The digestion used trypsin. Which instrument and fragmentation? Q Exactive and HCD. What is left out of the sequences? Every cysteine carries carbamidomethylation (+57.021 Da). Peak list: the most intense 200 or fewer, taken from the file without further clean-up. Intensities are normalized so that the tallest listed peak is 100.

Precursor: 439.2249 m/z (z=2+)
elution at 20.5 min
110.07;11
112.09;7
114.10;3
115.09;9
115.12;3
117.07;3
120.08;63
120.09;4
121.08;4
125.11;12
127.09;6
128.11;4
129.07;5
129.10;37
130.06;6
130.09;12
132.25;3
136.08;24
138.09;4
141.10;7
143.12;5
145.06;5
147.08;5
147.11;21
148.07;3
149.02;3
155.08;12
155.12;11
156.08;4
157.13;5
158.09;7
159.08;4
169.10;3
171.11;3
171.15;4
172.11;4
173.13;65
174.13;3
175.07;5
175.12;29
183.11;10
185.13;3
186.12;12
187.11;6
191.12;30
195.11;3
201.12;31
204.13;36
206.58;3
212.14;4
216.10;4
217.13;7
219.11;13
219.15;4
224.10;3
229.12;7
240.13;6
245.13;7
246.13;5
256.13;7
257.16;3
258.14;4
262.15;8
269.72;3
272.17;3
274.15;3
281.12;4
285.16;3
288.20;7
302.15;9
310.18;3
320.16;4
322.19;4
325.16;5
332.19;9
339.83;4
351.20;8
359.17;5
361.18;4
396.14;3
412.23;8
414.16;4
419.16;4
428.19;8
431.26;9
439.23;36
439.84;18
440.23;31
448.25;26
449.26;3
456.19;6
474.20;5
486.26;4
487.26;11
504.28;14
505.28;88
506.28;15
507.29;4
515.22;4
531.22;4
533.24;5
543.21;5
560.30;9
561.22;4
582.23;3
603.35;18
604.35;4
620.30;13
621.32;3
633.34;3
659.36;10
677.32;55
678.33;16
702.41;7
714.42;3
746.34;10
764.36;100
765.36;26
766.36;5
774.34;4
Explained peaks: 147.11 (y1), 204.13 (y2), 351.20 (y3), 448.25 (y4), 505.28 (y5), 620.30 (y6), 677.32 (y7), 764.36 (y8), 201.12 (b2), 258.14 (b3), 129.10 (y1-H2O), 130.09 (y1-NH3), 186.12 (y2-H2O), 187.11 (y2-NH3), 746.34 (y8-H2O), 183.11 (b2-H2O), 240.13 (b3-H2O), 173.13 (a2), 117.07 (internal SG-CO), 127.09 (internal GP-CO), 145.06 (internal SG), 155.08 (internal GP), 217.13 (internal PF-CO), 245.13 (internal PF), 302.15 (internal GPF), 359.17 (internal GPFG), 120.08 (imm(F)), 121.08 (imm(F) isotope), 174.13 (a2 isotope), 449.26 (y4 isotope), 506.28 (y5 isotope), 678.33 (y7 isotope), 765.36 (y8 isotope), 766.36 (y8 2nd isotope)
ID: LSGDGPFGK
Certainty: 99%
Formula: C39H60N10O13; Error: +1.3 ppm; Share of listed intensity explained: 55%; Cleavages seen: 8 of 8; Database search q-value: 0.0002; Stretches of unproven order: none